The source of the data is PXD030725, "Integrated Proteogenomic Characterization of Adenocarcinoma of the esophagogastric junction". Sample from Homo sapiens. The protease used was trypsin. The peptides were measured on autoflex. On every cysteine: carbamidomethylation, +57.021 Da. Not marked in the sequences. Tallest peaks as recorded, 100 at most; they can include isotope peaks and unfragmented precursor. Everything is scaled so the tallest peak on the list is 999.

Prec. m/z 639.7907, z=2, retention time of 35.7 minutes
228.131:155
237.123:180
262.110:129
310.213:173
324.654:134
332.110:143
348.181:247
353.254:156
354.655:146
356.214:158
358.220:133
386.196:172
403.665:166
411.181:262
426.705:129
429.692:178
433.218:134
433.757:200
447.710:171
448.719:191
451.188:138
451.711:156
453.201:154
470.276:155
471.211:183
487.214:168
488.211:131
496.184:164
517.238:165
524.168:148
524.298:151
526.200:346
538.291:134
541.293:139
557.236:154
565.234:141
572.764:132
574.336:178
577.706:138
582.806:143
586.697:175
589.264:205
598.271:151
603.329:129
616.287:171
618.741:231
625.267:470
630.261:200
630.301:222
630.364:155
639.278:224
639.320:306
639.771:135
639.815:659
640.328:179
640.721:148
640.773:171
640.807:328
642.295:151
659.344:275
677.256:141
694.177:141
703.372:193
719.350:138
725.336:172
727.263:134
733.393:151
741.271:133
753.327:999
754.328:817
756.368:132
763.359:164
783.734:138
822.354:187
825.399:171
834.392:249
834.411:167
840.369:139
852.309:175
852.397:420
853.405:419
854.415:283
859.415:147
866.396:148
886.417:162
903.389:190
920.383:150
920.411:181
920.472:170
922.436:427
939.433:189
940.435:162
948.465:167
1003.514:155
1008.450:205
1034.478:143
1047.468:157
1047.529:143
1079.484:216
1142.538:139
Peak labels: 411.181 is b3 +SWH | 526.200 is b4 +D | 625.267 is b5 +V | 753.327 is b6 +Q | 852.397 is b7 +V | 426.705 is b7^2 | 939.433 is b8 +S | 834.392 is b7-H2O | 1008.450 is b9-H2O | 1079.484 is b10-H2O | 725.336 is a6 | 754.328 is b6 M+1 | 853.405 is b7 M+1 | 854.415 is b7 M+2 | 940.435 is b8 M+1
Ranking: {"SWHDVQVSSAY": 0.99}
Modified residues: none
Formula: C57H79N15O19
Source protein: Tumor protein D54 (TPD52L2, O43399)
Location: 96-106
Species: Homo sapiens
Precursor neutral mass: 1277.567 Da
Residues the ladder does not order: S1-H3, S9-Y11